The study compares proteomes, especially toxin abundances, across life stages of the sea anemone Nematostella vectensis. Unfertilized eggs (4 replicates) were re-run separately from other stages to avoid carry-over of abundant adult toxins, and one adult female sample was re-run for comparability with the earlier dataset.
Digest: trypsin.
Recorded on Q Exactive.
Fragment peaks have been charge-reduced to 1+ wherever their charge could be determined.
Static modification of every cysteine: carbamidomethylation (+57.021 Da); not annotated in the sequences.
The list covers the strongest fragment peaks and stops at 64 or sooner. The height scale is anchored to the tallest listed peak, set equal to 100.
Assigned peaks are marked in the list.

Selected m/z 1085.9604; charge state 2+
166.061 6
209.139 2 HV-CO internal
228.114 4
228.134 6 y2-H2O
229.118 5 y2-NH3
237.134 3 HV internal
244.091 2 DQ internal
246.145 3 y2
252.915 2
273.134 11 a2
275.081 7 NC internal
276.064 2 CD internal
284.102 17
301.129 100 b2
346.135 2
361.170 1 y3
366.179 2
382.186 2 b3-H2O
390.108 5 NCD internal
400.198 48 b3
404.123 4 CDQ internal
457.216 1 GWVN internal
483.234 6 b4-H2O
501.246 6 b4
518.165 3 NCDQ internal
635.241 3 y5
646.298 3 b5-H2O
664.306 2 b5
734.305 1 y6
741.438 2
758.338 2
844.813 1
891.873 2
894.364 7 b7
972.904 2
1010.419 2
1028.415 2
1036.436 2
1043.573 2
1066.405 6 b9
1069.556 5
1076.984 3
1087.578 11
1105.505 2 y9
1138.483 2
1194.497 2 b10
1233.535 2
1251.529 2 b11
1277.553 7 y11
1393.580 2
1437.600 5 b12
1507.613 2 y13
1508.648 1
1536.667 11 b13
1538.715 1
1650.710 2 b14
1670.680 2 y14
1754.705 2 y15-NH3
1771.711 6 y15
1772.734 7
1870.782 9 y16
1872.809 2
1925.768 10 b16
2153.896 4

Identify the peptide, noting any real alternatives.
YHVTYDDGDKGWVNCDQV
Certainty: confident